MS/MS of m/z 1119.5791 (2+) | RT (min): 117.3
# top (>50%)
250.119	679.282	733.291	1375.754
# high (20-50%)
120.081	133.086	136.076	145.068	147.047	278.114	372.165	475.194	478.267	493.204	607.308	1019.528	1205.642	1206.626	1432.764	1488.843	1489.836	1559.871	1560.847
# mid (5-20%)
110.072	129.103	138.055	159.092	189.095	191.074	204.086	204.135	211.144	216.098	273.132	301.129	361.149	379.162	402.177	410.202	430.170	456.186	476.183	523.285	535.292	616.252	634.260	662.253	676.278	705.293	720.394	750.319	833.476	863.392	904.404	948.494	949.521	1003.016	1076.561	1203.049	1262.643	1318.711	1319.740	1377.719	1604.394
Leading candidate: [Carbamidomethyl]-GYTNWAIGLSVADLIESMLK
Match probability: 0.70
Alternatives: other, 0.30
Precursor neutral mass: 2237.144 Da
Peak annotations: y1-H2O 129.10, Imm-Y 136.08, Imm-W 159.09, int. TN 216.10, a2 250.12, int. NW-CO 273.13, b2 278.11, int. NW 301.13, b3-H2O 361.15, int. NWA 372.17, b3 379.16, int. TNW 402.18, b4-H2O 475.19, b4-NH3 476.18, y4 478.27, b4 493.20, y5 607.31, b5-NH3 662.25, b5 679.28, y6 720.39, b6-NH3 733.29, b6 750.32, y7 833.48, b7 863.39, y8 948.49, y9 1019.53, y11 1205.64, y12 1318.71, y13 1375.75, y14 1488.84, y14 isotope 1489.84, y15 1559.87

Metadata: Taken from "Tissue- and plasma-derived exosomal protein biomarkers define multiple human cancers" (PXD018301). Species in the dataset: Homo sapiens and Mus musculus. Sample details: strain: 4T1 (breast cancer cell line); material: exosomes from cell culture supernatant; extract: sequential ultracentrifugation, tryptic digest. Protease used: trypsin. Which fragmentation method? HCD.